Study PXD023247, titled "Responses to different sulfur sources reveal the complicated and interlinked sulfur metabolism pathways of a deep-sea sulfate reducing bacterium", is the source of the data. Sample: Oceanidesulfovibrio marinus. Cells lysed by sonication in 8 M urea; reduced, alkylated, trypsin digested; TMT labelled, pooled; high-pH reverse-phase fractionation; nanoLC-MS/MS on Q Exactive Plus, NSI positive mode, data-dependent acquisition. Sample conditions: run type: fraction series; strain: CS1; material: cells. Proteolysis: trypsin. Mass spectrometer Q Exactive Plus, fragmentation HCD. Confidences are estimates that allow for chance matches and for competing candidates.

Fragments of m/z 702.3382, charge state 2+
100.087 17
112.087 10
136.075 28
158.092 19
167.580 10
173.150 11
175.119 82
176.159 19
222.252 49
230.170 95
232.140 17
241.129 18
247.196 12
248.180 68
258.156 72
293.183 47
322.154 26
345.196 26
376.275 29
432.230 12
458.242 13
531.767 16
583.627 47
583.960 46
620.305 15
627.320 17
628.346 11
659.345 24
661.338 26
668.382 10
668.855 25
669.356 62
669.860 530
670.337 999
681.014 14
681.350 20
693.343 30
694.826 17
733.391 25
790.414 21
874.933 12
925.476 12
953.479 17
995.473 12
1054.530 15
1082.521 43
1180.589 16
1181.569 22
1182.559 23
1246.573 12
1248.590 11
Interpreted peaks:
y1 +R: 175.119
y2 +M(ox): 322.154
b1 +(tmt)-N(deam): 345.196
b2 +S: 432.230
b4 +ST: 620.305
b5 +L: 733.391
b6 +G: 790.414
b7 +Y: 953.479
b8 +E: 1082.521
y1-17: 158.092
y2-64: 258.156
y9-64: 995.473
a7: 925.476
a8: 1054.530
precursor-64(2+): 670.337
imm R-17: 112.087
imm Y: 136.075
tag ion: 230.170
Top candidate: (tmt)-N(deam)SSTLGYEM(ox)R - high, 90%
Modifications: a TMT 6/10/11-plex tag on the N-terminus, deamidation on N1 and oxidation on M9 | Elemental formula: C55[13C]4H95N14[15N]O22S | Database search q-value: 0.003